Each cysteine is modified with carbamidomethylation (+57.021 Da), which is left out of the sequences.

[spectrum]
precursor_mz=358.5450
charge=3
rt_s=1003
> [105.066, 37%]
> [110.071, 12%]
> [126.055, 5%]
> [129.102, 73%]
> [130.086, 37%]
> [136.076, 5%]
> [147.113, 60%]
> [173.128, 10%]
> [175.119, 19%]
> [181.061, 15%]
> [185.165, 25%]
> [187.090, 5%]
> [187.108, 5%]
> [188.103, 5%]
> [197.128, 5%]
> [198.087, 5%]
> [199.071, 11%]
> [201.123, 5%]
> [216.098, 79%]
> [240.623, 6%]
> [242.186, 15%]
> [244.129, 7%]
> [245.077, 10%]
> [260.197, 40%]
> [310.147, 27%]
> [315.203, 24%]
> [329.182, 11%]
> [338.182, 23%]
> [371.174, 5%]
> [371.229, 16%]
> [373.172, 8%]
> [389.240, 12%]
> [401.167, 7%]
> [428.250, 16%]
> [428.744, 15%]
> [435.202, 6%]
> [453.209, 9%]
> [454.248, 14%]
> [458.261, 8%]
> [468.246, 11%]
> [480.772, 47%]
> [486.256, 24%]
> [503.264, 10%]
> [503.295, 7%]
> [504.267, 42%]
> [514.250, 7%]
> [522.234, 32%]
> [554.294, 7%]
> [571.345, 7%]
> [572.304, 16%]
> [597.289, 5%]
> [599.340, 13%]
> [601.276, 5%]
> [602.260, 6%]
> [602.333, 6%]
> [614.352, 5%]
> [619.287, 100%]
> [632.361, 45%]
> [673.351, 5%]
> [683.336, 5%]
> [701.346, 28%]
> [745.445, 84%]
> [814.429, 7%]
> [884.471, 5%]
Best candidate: ISQLKDELK (almost certain, 99%)
Calculated mass: 1072.6128 Da
Error: +0.3 ppm
Share of listed intensity explained: 47%
Measured neutral mass: 1072.613 Da
Order not shown by the fragments: none
Peaks accounted for: {"y6": 745.45, "y1-H2O": 129.10, "y1": 147.11, "y8^2+": 480.77, "y5": 632.36, "y4": 504.27, "y2": 260.20, "y1-NH3": 130.09, "y4-H2O": 486.26, "y7-H2O^2+": 428.25, "y3-H2O": 371.23, "y7-NH3^2+": 428.74, "y2-H2O": 242.19, "y3": 389.24, "b3": 329.18, "a2": 173.13, "int KDE": 373.17, "b7": 814.43, "b2": 201.12, "y5-H2O": 614.35}

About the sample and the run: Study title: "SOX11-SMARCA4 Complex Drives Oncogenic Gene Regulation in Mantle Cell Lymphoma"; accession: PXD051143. The sample originates from Homo sapiens. Conditions of this sample: strain: JVM2; material: nuclear protein extract; genotype: BioID2 only (control); treatment: doxycycline 0.1 ug/mL and biotin 50 uM; time: 24 h; extract: streptavidin pull-down of biotinylated proteins. The peptides come from proteins digested with trypsin. Fragment spectra were generated by HCD and measured on Orbitrap Fusion Lumos.